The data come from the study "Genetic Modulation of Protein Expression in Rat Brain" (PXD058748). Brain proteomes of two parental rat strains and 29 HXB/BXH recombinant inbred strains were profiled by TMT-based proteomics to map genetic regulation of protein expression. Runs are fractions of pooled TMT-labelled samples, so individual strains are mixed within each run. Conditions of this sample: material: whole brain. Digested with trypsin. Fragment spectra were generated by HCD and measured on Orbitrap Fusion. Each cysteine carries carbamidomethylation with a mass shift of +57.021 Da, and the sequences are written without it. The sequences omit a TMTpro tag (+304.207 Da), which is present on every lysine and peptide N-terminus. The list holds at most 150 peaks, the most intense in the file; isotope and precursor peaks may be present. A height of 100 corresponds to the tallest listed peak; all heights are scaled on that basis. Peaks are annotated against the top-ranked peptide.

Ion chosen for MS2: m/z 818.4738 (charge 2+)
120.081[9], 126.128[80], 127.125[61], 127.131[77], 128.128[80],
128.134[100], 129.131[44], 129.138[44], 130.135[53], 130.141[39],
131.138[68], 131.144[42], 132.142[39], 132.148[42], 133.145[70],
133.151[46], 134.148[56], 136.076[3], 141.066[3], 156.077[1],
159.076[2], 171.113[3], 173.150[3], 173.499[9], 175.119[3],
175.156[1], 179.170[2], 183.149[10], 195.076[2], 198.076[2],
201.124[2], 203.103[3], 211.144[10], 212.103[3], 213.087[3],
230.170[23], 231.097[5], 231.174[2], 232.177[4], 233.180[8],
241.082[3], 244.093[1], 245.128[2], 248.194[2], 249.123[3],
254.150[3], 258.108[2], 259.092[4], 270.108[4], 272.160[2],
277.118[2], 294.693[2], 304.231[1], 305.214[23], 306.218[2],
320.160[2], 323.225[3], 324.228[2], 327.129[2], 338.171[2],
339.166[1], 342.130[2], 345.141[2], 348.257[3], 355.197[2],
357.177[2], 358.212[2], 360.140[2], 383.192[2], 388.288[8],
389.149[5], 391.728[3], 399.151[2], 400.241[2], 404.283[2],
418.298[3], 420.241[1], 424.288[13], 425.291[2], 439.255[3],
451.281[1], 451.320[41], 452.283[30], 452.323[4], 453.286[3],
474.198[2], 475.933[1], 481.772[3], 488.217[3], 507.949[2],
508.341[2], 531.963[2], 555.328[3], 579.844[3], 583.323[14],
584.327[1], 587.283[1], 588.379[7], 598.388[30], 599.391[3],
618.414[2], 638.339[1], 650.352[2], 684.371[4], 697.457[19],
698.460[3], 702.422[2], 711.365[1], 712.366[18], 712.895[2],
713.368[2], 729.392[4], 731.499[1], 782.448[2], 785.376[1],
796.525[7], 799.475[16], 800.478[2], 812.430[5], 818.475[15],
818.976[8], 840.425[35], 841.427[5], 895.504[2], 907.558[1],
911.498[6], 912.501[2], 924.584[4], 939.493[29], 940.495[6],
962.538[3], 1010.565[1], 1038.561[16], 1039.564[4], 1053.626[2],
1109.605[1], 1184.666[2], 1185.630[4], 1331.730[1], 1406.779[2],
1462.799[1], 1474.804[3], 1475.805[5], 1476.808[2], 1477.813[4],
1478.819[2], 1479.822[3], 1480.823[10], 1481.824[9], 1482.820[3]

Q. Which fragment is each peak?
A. {"451.320": "y(1) +K", "598.388": "y(2) +F", "697.457": "y(3) +V", "796.525": "y(4) +V", "924.584": "y(5) +Q", "1053.626": "y(6) +E", "1184.666": "y(7) +M", "452.283": "b(1) +F", "583.323": "b(2) +M", "712.366": "b(3) +E", "840.425": "b(4) +Q", "939.493": "b(5) +V", "1038.561": "b(6) +V", "1185.630": "b(7) +F", "907.558": "y(5)-NH3", "424.288": "a(1)", "555.328": "a(2)", "684.371": "a(3)", "812.430": "a(4)", "911.498": "a(5)", "1010.565": "a(6)", "818.475": "parent++", "258.108": "EQ internal", "339.166": "EQV-H2O internal", "357.177": "EQV internal", "389.149": "MEQ internal", "488.217": "MEQV internal", "120.081": "immonium F", "305.214": "intact tag", "126.128": "tag reporter", "127.125": "tag reporter", "127.131": "tag reporter", "128.128": "tag reporter", "128.134": "tag reporter", "129.131": "tag reporter", "129.138": "tag reporter", "130.135": "tag reporter", "130.141": "tag reporter", "131.138": "tag reporter", "131.144": "tag reporter", "132.142": "tag reporter", "132.148": "tag reporter", "133.145": "tag reporter", "133.151": "tag reporter", "134.148": "tag reporter", "306.218": "intact tag M+1", "425.291": "a(1) M+1", "452.323": "y(1) M+1", "453.286": "b(1) M+1", "584.327": "b(2) M+1", "599.391": "y(2) M+1", "698.460": "y(3) M+1", "713.368": "b(3) M+1", "818.976": "parent++ M+1", "841.427": "b(4) M+1", "912.501": "a(5) M+1", "940.495": "b(5) M+1", "1039.564": "b(6) M+1"}

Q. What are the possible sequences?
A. FMEQVVFK (99%)

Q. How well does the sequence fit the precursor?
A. theoretical_mz=818.4748; error=-1.3 ppm.

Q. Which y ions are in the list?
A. y1, y2, y3, y4, y5, y6 and y7.

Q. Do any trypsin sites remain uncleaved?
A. It has none.

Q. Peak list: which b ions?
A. b1, b2, b3, b4, b5, b6 and b7.